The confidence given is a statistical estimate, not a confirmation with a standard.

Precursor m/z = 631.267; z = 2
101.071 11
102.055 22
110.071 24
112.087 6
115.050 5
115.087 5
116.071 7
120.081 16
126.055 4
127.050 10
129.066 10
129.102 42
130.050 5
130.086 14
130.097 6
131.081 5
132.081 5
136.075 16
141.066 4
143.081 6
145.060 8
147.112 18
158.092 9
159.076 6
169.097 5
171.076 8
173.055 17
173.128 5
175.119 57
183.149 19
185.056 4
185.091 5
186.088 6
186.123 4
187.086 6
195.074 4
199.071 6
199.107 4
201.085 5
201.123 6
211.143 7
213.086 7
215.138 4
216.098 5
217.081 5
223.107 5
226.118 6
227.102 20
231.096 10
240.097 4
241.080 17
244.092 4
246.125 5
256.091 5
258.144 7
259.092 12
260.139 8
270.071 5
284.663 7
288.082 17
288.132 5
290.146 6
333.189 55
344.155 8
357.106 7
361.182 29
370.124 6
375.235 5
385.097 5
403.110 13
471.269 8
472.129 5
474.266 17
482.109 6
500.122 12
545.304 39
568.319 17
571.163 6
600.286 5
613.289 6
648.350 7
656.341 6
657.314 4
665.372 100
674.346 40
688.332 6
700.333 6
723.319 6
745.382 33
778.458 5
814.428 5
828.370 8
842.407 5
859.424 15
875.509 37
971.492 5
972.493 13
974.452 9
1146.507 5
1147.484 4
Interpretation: N[Deamidated]GDDNAEAIADR (prob. 0.98)
Formula: C48H76N16O24
Calculated mass: 1260.5218 Da
Intensity explained: 33%
Protein: Uncharacterized protein, isoform B (Dmel\CG9915, A8JV07)
Residues: 66-77
Order not fixed by the main ion series: none
Labelled peaks:
y1 175.12
y6 674.35
y5 545.30
y7 745.38
y3 361.18
Imm-E 102.06
y4 474.27
b3 288.08
b2 173.06
y8 859.42
b4 403.11
b5-NH3 500.12
y1-NH3 158.09
y9 974.45
a2 145.06
y3-NH3 344.16
y2 290.15
Imm-R-NH3 112.09
b6-NH3 571.16
y6-H2O 656.34
b4-H2O 385.10
y11 1146.51
b3-H2O 270.07
y6-NH3 657.31

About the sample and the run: This one is from Drosophila melanogaster. The proteins had been digested by trypsin. These are HCD spectra acquired on Q Exactive.